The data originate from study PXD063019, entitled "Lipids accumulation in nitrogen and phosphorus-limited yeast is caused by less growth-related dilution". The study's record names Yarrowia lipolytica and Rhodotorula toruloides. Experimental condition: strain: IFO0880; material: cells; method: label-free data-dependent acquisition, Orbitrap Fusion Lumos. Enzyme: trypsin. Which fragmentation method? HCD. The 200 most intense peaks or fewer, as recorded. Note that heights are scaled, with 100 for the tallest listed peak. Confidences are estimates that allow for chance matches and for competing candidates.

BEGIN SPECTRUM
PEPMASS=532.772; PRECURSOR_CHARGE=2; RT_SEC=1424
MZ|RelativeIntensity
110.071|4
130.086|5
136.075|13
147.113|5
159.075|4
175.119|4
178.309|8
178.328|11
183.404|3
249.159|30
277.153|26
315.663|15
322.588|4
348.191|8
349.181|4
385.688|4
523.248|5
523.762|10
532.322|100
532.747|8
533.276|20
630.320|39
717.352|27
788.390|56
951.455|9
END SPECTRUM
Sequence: IYASPPSSSR (secure)
Formula: C46H73N13O16
Theoretical neutral mass: 1063.5298 Da
Intensity explained: 59%
Backbone bonds with an ion: 6 of 9
Observed mass: 1063.529 Da
Stretches of unproven order: P5-S7
Explained peaks:
136.08	immonium Y
159.08	int(AS)
175.12	y1
249.16	a2
277.15	b2
315.66	y6++
348.19	b3
349.18	y3
385.69	y8-H2O++
523.76	precursor-H2O++
630.32	y6
717.35	y7
788.39	y8
951.46	y9